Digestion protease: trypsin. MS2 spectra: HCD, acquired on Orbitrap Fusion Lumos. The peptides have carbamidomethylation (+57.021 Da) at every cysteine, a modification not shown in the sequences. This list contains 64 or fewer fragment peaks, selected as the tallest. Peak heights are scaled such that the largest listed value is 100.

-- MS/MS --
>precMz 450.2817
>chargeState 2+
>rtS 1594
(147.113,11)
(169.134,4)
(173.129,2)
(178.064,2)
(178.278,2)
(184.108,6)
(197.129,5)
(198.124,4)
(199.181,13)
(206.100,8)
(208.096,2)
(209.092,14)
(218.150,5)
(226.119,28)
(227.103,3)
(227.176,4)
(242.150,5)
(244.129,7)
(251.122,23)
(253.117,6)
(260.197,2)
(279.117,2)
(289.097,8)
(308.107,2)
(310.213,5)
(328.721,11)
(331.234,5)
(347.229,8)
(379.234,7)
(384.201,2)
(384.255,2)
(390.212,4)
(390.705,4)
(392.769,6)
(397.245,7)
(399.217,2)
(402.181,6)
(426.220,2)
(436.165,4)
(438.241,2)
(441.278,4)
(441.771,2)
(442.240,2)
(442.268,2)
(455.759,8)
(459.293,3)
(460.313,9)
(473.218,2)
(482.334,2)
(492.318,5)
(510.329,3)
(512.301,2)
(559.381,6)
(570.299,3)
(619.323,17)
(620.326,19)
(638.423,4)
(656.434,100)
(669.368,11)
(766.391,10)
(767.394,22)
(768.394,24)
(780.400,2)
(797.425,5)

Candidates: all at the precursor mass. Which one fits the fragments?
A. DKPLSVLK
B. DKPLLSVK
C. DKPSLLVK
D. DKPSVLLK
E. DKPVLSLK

Pick E, DKPVLSLK.

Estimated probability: 99%
Assignments:
| m/z | ion |
|---|---|
| 147.11 | y1 |
| 260.20 | y2 |
| 347.23 | y3 |
| 460.31 | y4 |
| 559.38 | y5 |
| 656.43 | y6 |
| 328.72 | y6^2 |
| 392.77 | y7^2 |
| 244.13 | b2 |
| 638.42 | y6-18 |
| 384.26 | y7-17^2 |
| 226.12 | b2-18 |
| 227.10 | b2-17 |
| 441.28 | precursor-18^2 |
| 441.77 | precursor-17^2 |
| 169.13 | internal PV-28 |
| 197.13 | internal PV |
| 310.21 | internal PVL |
| 397.25 | internal PVLS |
| 510.33 | internal PVLSL |
Probably co-isolated: MFCQLAK (2+, m/z 449.22): y2 218.15, b2 279.12, y3 331.23, y4 459.29, y5 619.32, y6 766.39